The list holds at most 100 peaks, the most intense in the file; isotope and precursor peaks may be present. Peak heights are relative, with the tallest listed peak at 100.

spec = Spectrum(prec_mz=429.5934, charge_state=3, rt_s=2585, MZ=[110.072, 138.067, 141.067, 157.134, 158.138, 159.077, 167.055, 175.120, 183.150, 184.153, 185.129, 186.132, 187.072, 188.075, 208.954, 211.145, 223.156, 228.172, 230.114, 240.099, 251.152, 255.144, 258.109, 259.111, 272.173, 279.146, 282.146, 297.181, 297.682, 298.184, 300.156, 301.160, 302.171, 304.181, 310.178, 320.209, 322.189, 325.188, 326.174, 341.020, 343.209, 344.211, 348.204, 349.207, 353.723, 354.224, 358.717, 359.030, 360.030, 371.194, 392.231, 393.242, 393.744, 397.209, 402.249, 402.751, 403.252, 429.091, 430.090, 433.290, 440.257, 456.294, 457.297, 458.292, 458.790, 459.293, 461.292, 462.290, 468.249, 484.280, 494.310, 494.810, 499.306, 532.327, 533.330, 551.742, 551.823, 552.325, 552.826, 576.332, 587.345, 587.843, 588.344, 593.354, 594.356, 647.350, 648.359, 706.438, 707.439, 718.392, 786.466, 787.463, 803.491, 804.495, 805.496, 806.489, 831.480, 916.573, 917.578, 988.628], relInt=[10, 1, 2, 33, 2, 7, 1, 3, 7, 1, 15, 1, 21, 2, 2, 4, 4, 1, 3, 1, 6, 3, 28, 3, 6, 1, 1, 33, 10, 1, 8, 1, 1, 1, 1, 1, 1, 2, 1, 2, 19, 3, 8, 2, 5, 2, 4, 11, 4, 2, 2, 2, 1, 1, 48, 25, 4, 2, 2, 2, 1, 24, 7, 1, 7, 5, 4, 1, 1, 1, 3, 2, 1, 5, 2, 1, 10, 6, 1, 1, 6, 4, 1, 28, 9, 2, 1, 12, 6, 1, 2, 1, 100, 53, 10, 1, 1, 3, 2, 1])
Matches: {"LADALPLHIAPR": 0.99}
Modified residues: none
Theoretical neutral mass: 1285.7507 Da
Precursor error: +6.0 ppm
Intensity explained: 92%
Bond coverage: 11 of 11
Observed mass: 1285.758 Da
Residues whose order the peaks leave open: none
Peak assignments: imm. H 110.072 | a(2) 157.134 | a(2) 13C 158.138 | internal AD-CO 159.077 | y(1) 175.120 | internal LP-CO 183.150 | internal LP-CO 13C 184.153 | b(2) 185.129 | b(2) 13C 186.132 | internal AD 187.072 | internal AD 13C 188.075 | internal LP 211.145 | internal LH-CO 223.156 | internal LH 251.152 | y(2)-NH3 255.144 | internal ADA 258.109 | internal ADA 13C 259.111 | y(2) 272.173 | b(3)-H2O 282.146 | y(5)^2+ 297.181 | y(5)^2+ 13C 297.682 | y(5)^2+ 13C2 298.184 | b(3) 300.156 | b(3) 13C 301.160 | internal HIA 322.189 | y(3) 343.209 | y(3) 13C 344.211 | internal PLH 348.204 | internal PLH 13C 349.207 | y(6)^2+ 353.723 | y(6)^2+ 13C 354.224 | b(4) 371.194 | internal DALP 397.209 | y(7)^2+ 402.249 | y(7)^2+ 13C 402.751 | y(7)^2+ 13C2 403.252 | y(4) 456.294 | y(4) 13C 457.297 | y(8)^2+ 458.790 | y(8)^2+ 13C 459.293 | internal LPLH 461.292 | b(5) 484.280 | y(9)^2+ 494.310 | y(9)^2+ 13C 494.810 | internal PLHIA 532.327 | internal PLHIA 13C 533.330 | y(10)^2+ 551.823 | y(10)^2+ 13C 552.325 | y(10)^2+ 13C2 552.826 | y(5)-NH3 576.332 | y(11)^2+ 587.345 | y(11)^2+ 13C 587.843 | y(11)^2+ 13C2 588.344 | y(5) 593.354 | y(5) 13C 594.356 | y(6) 706.438 | y(6) 13C 707.439 | y(7)-NH3 786.466 | y(7)-NH3 13C 787.463 | y(7) 803.491 | y(7) 13C 804.495 | y(7) 13C2 805.496 | b(8) 831.480 | y(8) 916.573 | y(8) 13C 917.578

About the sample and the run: The sample is from Homo sapiens. Fragmentation mode: HCD.